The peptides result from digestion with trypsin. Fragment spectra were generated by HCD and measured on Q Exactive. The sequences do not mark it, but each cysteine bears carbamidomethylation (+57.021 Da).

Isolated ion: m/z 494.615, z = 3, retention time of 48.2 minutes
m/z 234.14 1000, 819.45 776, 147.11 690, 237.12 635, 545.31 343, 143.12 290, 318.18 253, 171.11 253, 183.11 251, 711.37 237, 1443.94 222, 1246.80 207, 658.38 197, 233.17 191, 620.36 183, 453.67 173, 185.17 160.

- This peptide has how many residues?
  It contains 13 residues.

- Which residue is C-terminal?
  Residue: lysine (K).

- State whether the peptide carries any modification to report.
  None to report.

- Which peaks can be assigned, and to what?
  147.11  y1
318.18  y3
545.31  y5
658.38  y6
620.36  y11++
711.37  b6

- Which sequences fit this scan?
  NKPIEEIIVQNGK [confident, 99%]

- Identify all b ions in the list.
  b6.

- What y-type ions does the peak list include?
  y1, y3, y5, y6 and y11.

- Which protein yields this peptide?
  Rab GDP dissociation inhibitor beta (GDI2, P50395), residues 252 to 264.

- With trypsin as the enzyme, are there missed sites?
  No, none.